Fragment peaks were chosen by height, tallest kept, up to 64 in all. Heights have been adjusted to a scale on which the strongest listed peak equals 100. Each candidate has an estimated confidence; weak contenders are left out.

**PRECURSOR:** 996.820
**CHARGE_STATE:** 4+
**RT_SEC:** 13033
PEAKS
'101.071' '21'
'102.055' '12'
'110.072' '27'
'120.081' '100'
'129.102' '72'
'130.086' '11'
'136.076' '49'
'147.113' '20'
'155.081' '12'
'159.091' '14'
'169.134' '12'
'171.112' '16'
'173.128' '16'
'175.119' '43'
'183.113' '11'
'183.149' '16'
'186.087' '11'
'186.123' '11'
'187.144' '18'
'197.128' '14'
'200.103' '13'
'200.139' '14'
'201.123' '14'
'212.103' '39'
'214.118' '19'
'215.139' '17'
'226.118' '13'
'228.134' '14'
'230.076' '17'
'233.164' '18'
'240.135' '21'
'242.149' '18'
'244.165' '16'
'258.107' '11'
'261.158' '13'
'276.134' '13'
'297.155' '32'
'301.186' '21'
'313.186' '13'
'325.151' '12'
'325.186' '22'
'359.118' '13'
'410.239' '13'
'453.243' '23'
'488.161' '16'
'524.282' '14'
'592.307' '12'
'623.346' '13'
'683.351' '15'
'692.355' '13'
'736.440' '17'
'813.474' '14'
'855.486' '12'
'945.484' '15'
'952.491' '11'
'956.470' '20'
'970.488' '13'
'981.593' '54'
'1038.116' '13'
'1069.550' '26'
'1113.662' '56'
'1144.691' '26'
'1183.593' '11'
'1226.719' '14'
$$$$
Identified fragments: 147.113 y1 +K, 244.165 y2 +P, 301.186 y3 +G, 1113.662 y11, 981.593 y19^2, 1144.691 y23^2, 230.076 b2 +ND, 359.118 b3 +E, 488.161 b4 +E, 956.470 b8, 1069.550 b9 +L, 1183.593 b11 +GG, 592.307 b11^2, 692.355 b13^2 +VT, 129.102 y1-18, 130.086 y1-17, 242.149 y5-18^2, 683.351 b13-18^2, 214.118 GGV internal, 228.134 LGG internal, 313.186 IAQ internal, 325.186 LPN internal, 453.243 PNIQ internal, 524.282 PNIQA internal, 623.346 PNIQAV internal, 101.071 imm Q, 102.055 imm E
Proposed peptides:
* NDEELNKLLGGVTIAQGGVLPNIQAVLLPKKTSATVGPK isolated at M+1 90%
PTMs: none; Molecular formula: C177H304N48O55; Explained intensity: 45%; Bonds covered: 13 of 38; Protein: Histone H2AX (H2AX, P16104); Position in protein: 90-128; Stretches of unproven order: N1-D2, L5-L8, V12-T13, I14-Q16, G17-L20, P21-L28, P29-V36

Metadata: The analysed material came from Homo sapiens. The sample: material: peripheral blood mononuclear cells; treatment: inflammatory stimulation; extract: nuclear proteins; method: Q Exactive LC-MS/MS. Digested with trypsin. Acquired with HCD fragmentation.